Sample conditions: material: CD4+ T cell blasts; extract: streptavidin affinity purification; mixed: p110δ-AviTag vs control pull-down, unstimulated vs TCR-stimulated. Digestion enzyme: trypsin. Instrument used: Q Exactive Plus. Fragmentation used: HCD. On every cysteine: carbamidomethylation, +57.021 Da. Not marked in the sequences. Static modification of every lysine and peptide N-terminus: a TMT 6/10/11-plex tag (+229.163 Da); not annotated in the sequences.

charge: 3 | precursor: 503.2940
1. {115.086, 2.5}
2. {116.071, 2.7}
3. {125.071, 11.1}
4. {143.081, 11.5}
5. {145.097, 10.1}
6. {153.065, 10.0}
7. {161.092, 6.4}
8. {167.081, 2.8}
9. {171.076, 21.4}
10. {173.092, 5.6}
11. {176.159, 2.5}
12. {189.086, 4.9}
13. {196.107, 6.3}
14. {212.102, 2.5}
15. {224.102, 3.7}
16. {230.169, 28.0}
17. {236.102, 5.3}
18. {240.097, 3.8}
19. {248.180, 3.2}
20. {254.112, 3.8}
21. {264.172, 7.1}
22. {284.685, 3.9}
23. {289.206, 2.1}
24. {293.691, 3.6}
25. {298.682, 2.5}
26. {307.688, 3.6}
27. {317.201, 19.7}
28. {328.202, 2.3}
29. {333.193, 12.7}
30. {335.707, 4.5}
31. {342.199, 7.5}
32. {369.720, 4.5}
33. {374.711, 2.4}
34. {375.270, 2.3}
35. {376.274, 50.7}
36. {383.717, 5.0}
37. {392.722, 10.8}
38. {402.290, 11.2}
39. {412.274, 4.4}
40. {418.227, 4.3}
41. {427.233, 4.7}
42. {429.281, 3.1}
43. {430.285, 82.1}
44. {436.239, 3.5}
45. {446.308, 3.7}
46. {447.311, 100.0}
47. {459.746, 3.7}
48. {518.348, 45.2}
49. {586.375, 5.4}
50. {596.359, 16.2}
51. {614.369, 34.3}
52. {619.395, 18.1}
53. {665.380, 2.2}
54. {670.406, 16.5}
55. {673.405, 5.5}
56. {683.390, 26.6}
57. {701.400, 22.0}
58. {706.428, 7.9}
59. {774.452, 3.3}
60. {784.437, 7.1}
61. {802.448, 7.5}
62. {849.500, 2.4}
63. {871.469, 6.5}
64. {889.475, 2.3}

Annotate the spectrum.
  376.274 y1 +K
  447.311 y2 +A
  518.348 y3 +A
  619.395 y4 +T
  706.428 y5 +S
  317.201 b1 +S
  430.285 b2 +L
  614.369 b4 +PS
  701.400 b5 +S
  802.448 b6 +T
  889.475 b7 +S
  412.274 b2-H2O
  596.359 b4-H2O
  683.390 b5-H2O
  784.437 b6-H2O
  871.469 b7-H2O
  289.206 a1
  402.290 a2
  586.375 a4
  673.405 a5
  774.452 a6
  115.086 internal AA-CO
  143.081 internal AA
  145.097 internal TA-CO
  161.092 internal ST-CO
  171.076 internal ST-H2O
  173.092 internal TA
  189.086 internal ST
  230.169 tag ion

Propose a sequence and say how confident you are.
SLPSSTSTAAK, probability 99%

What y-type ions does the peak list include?
y1, y2, y3, y4 and y5.

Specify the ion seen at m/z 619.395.
m/z 619.395 represents y4, namely the last 4 residues (TAAK), charge 1+.